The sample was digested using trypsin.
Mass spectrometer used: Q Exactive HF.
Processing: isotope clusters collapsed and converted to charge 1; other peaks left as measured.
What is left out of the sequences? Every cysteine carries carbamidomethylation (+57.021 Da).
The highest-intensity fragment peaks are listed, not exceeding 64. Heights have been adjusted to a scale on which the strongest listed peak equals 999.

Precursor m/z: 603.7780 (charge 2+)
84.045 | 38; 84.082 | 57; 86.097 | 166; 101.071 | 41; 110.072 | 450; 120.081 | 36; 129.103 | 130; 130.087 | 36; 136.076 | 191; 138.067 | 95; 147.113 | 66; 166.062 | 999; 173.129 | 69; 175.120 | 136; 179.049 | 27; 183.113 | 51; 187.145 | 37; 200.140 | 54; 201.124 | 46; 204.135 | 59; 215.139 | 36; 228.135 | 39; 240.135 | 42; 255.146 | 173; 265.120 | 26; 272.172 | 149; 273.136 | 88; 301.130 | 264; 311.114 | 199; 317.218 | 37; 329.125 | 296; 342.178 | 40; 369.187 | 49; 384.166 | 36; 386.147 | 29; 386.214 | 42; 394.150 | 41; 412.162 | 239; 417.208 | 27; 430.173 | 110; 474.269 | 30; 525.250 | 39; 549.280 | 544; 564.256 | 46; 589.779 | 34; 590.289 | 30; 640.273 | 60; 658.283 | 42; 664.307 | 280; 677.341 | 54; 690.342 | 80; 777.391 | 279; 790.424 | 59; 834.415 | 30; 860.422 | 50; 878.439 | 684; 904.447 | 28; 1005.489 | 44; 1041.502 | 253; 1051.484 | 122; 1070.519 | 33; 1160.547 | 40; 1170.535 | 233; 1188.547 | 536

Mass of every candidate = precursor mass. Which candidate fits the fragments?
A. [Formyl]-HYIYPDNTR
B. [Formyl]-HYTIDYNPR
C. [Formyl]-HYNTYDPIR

B ([Formyl]-HYTIDYNPR). Series b and y, matched ions: 5 for A, 12 for B and 5 for C.

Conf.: fairly high, 90%
Peak identities: 86.097 (imm. L/I), 110.072 (imm. H), 136.076 (imm. Y), 138.067 (a1), 166.062 (b1), 175.120 (y1), 187.145 (internal TI-CO), 215.139 (internal TI), 255.146 (y2-NH3), 265.120 (internal YT), 272.172 (y2), 301.130 (a2), 311.114 (b2-H2O), 329.125 (b2), 369.187 (y3-NH3), 386.214 (y3), 412.162 (b3-H2O), 430.173 (b3), 525.250 (b4-H2O), 549.280 (y4), 640.273 (b5-H2O), 658.283 (b5), 664.307 (y5), 777.391 (y6), 860.422 (y7-H2O), 878.439 (y7), 1041.502 (y8)